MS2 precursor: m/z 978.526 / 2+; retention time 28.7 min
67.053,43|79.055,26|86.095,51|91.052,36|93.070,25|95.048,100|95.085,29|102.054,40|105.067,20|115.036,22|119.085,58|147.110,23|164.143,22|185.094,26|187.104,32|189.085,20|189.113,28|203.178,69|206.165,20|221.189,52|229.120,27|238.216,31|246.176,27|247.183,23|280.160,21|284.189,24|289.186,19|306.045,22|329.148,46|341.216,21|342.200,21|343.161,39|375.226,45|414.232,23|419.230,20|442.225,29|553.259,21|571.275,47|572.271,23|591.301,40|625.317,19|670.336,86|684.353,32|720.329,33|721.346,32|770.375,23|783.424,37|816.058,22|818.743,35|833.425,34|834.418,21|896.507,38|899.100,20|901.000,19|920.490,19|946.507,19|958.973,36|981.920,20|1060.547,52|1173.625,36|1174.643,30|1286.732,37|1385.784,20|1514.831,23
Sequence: DVGGLEVLINLLETDEVK
Match probability: 99%
PTMs: none
Intensity explained: 39%
Bond coverage: 11 of 17
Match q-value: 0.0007
Measured neutral mass: 1955.037 Da
Peak assignments:
ion	m/z
imm(L/I)	86.095
imm(E)	102.054
b4	329.148
internal-LIN	341.216
internal-LEV	342.200
y3	375.226
a5	414.232
b5	442.225
b6-18	553.259
b6	571.275
y5	591.301
b7	670.336
y6	720.329
b8	783.424
y7	833.425
b9	896.507
y8	946.507
y9	1060.547
y10	1173.625
y11	1286.732
y12	1385.784
y13	1514.831

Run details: Sample: Sus scrofa domesticus. Proteins were digested with trypsin. Frag. method: CID.